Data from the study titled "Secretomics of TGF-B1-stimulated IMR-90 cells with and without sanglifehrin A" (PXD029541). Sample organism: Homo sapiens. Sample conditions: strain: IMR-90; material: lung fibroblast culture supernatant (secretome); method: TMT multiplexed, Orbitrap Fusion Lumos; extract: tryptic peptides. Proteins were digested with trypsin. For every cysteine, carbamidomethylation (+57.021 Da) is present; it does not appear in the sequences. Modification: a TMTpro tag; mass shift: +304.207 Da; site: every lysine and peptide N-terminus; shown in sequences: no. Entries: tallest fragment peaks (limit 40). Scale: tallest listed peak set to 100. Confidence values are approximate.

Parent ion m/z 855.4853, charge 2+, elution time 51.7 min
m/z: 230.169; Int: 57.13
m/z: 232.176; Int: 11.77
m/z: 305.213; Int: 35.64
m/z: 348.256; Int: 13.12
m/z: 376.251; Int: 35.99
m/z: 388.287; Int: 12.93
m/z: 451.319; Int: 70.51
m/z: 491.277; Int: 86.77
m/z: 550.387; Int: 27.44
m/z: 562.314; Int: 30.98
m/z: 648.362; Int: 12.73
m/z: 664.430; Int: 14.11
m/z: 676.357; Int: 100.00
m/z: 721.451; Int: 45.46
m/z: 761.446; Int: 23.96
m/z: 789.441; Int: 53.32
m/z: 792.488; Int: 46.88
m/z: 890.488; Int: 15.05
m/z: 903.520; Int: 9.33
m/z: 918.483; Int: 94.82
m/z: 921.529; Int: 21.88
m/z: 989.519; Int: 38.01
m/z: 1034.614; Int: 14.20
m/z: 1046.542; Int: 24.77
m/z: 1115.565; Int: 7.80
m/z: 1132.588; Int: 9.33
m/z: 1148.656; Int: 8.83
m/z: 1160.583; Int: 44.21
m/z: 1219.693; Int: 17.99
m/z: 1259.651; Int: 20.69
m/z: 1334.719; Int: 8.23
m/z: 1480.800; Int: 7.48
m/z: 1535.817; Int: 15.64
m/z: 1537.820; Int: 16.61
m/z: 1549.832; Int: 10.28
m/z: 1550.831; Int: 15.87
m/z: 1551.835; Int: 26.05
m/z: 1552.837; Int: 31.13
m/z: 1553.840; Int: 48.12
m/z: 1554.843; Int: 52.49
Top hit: ADANLEAGNVK (confident)
Modifications: only the fixed ones | Elemental formula: C61[13C]14H126N16[15N]4O24 | Theoretical neutral mass: 1708.9605 Da | Mass error: -2.6 ppm | Matched intensity: 75% | Backbone bonds with an ion: 10 of 10 | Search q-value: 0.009 | Measured neutral mass: 1708.956 Da | Residues the ladder does not order: none
Assignments:
| m/z | ion |
|---|---|
| 305.213 | cleaved tag |
| 348.256 | a1 |
| 376.251 | b1 |
| 451.319 | y1 |
| 491.277 | b2 |
| 550.387 | y2 |
| 562.314 | b3 |
| 648.362 | a4 |
| 664.430 | y3 |
| 676.357 | b4 |
| 721.451 | y4 |
| 761.446 | a5 |
| 789.441 | b5 |
| 792.488 | y5 |
| 890.488 | a6 |
| 903.520 | y6-H2O |
| 918.483 | b6 |
| 921.529 | y6 |
| 989.519 | b7 |
| 1034.614 | y7 |
| 1046.542 | b8 |
| 1132.588 | a9 |
| 1148.656 | y8 |
| 1160.583 | b9 |
| 1219.693 | y9 |
| 1259.651 | b10 |
| 1334.719 | y10 |